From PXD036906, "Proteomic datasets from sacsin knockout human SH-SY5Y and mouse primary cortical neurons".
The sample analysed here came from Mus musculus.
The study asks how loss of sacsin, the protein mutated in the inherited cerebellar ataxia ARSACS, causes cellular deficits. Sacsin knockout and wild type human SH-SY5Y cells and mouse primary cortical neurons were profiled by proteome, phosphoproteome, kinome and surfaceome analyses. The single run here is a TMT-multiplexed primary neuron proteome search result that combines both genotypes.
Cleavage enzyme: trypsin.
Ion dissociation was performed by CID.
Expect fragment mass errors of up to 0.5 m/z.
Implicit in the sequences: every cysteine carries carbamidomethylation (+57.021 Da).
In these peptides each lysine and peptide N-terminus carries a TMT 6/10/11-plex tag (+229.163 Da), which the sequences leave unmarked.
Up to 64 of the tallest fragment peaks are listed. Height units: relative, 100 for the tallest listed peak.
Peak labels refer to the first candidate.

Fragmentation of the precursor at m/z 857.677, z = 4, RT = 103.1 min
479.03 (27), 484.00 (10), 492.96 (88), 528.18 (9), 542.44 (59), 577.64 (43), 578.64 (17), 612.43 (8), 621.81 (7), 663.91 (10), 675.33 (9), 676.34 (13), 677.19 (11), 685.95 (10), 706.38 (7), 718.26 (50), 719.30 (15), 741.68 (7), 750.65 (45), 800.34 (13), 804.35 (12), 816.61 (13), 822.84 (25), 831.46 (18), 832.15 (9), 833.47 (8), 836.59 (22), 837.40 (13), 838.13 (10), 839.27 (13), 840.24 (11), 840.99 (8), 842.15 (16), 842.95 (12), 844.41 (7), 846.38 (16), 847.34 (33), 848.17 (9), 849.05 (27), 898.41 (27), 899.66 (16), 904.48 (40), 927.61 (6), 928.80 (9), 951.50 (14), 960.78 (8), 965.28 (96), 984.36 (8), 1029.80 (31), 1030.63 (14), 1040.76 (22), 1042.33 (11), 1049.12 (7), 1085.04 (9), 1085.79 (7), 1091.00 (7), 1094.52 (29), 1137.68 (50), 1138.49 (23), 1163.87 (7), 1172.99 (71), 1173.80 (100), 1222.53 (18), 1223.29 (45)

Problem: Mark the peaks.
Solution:
676.34	y5
804.35	y6
816.61	y11^2+
965.28	y14^2+
1029.80	y15^2+
1094.52	y16^2+
1137.68	y17^2+
1172.99	y18^2+
1222.53	y19^2+
904.48	y21^3+
718.26	b4
847.34	b5
984.36	b6
492.96	b6^2+
542.44	b7^2+
577.64	b8^2+
685.95	b10^2+
750.65	b11^2+
800.34	b17^3+
719.30	b4 isotope
848.17	b5 isotope

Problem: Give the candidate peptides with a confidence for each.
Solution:
- NVCDEHVASEEPAEKEDLLQQMLER [0.99]

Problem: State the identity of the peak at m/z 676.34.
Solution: Peak m/z 676.34 -> y5: the last 5 residues (QMLER), charge 1+.